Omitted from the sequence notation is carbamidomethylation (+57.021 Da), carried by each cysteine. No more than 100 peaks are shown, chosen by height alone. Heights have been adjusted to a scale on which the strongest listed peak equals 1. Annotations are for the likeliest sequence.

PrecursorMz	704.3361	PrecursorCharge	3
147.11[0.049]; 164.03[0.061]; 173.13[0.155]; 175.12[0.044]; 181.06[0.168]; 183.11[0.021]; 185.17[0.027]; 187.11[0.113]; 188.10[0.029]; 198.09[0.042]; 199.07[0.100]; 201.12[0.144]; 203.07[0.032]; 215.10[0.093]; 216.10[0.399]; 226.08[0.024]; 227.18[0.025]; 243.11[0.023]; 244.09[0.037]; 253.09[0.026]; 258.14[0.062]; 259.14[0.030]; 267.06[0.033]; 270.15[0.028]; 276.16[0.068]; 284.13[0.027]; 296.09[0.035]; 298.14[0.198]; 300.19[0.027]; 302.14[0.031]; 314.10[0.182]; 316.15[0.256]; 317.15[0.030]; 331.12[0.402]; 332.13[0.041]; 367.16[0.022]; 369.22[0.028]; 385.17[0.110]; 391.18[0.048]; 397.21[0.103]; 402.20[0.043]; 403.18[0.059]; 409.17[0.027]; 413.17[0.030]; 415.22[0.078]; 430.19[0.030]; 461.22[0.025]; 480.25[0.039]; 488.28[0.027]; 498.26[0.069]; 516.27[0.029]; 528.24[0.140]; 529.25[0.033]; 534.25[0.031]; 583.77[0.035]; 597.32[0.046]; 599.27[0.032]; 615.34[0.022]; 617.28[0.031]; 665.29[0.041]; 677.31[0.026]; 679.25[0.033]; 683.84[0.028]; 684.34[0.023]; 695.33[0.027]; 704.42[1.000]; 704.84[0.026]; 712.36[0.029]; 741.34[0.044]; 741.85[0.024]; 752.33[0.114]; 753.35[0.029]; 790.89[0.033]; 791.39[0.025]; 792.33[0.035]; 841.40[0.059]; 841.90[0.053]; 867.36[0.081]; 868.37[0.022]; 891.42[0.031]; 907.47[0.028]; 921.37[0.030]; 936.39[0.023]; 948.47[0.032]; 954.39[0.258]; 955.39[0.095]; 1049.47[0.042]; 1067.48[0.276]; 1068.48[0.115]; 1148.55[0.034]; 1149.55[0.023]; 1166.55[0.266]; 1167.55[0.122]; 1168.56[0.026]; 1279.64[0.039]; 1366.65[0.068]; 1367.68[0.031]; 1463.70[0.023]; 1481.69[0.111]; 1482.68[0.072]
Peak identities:
m/z 147.11: y1 +K
m/z 276.16: y2 +E
m/z 391.18: y3 +D
m/z 528.24: y4 +H
m/z 665.29: y5 +H
m/z 752.33: y6 +S
m/z 867.36: y7 +D
m/z 954.39: y8 +S
m/z 1067.48: y9 +L
m/z 534.25: y9^2
m/z 1166.55: y10 +V
m/z 583.77: y10^2
m/z 1279.64: y11 +I
m/z 1366.65: y12 +S
m/z 683.84: y12^2
m/z 1481.69: y13 +D
m/z 741.34: y13^2
m/z 790.89: y14^2 +V
m/z 841.40: y15^2 +T
m/z 216.10: b2 +SQ
m/z 331.12: b3 +D
m/z 430.19: b4 +V
m/z 258.14: y2-H2O
m/z 936.39: y8-H2O
m/z 1049.47: y9-H2O
m/z 198.09: b2-H2O
m/z 199.07: b2-NH3
m/z 314.10: b3-NH3
m/z 413.17: b4-NH3
m/z 188.10: a2
m/z 402.20: a4
m/z 173.13: internal VT-CO
m/z 183.11: internal VT-H2O
m/z 187.11: internal DV-CO
m/z 201.12: internal VT
m/z 203.07: internal DS
m/z 215.10: internal DV
m/z 244.09: internal QD
m/z 253.09: internal HD
m/z 284.13: internal VDS-H2O
m/z 298.14: internal DVT-H2O
m/z 300.19: internal VTV
m/z 302.14: internal VDS
m/z 316.15: internal DVT
m/z 403.18: internal TVDS
m/z 415.22: internal DVTV
m/z 317.15: internal DVT 13C
m/z 332.13: b3 13C
m/z 684.34: y12^2 13C
m/z 791.39: y14^2 13C
m/z 841.90: y15^2 13C
m/z 868.37: y7 13C
m/z 955.39: y8 13C
m/z 1068.48: y9 13C
m/z 1167.55: y10 13C
m/z 1168.56: y10 13C2
m/z 1482.68: y13 13C
Top hit: SQDVTVDSIVLSDSHHDEK (99%)
Chemical formula: C87H139N25O36; Precursor error: +2.4 ppm; Matched intensity: 66%; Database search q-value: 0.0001; Organism: Caenorhabditis elegans; Precursor neutral mass: 2109.986 Da; Residues whose order the peaks leave open: S1-Q2

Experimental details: Species in the dataset: Caenorhabditis elegans and Homo sapiens. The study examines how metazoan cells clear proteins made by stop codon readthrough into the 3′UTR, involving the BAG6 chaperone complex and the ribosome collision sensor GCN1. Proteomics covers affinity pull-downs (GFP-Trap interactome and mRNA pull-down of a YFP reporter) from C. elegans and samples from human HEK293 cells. Protease: trypsin. Spectra were acquired by HCD fragmentation; the instrument was Q Exactive HF.